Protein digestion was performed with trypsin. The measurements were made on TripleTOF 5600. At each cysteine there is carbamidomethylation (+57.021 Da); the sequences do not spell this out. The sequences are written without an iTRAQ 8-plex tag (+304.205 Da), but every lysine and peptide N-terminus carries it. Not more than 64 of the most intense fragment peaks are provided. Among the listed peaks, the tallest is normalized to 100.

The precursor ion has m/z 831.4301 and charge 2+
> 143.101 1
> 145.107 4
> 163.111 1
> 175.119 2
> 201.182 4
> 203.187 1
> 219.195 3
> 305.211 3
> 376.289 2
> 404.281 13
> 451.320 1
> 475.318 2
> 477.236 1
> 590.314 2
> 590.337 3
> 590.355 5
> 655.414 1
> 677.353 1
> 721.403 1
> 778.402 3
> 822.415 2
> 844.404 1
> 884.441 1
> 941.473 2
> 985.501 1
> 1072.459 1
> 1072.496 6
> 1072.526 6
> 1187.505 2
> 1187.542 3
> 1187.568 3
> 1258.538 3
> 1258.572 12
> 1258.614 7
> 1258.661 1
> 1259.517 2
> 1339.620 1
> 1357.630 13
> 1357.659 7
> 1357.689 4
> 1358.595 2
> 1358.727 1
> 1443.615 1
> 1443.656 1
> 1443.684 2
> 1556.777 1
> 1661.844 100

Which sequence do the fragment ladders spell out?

Given a precursor m/z of 831.4301 and a charge of 2+, the neutral mass equals 1660.846 Da.

In the y series, reading runs from the C-terminus and begins at water plus a proton (19.018):
y1 175.119: +156.101 = R
y? 477.236: +302.117 = unidentified residues
y? 677.353: +200.117 = maybe L/I + S, or T + V; order not shown
y? 778.402: +101.049 = T
y? 941.473: +163.071 = Y
y? 1072.496: +131.023 = M
y? 1187.542: +115.046 = D
y? 1258.572: +71.030 = A
End of the y ladder to MH+: 403.28 = V with the terminal +304.21

The b-ion series, read from the N-terminus, with a start of 1.007 (one proton):
b1 404.281: +403.274 = V with the terminal +304.21
b2 475.318: +71.037 = A
b3 590.337: +115.019 = D
b5 884.441: +294.104 = maybe F + M(+15.99), or M + Y; order not shown
b6 985.501: +101.060 = T
b7 1072.526: +87.025 = S

Given the precursor mass, the b ion at 1072.526 and the y ion at 477.236 break bonds that are 113.10 apart: L/I

From these steps alone: VADMYTSL(302.117 Da)R. Read L as L or I.

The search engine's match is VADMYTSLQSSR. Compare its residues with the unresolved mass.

302.117 Da is QSS, whose residues add up to 302.123.
Total: 1660.840 Da calculated, 1660.846 Da from the precursor.

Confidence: 99%
Explained peaks:
175.119: y1
305.211: intact tag
376.289: a1
404.281: b1
475.318: b2
477.236: y4
590.337: b3
677.353: y6
778.402: y7
822.415: precursor-H2O^2
884.441: b5
941.473: y8
985.501: b6
1072.496: y9
1072.526: b7
1187.542: y10
1258.572: y11
1661.844: precursor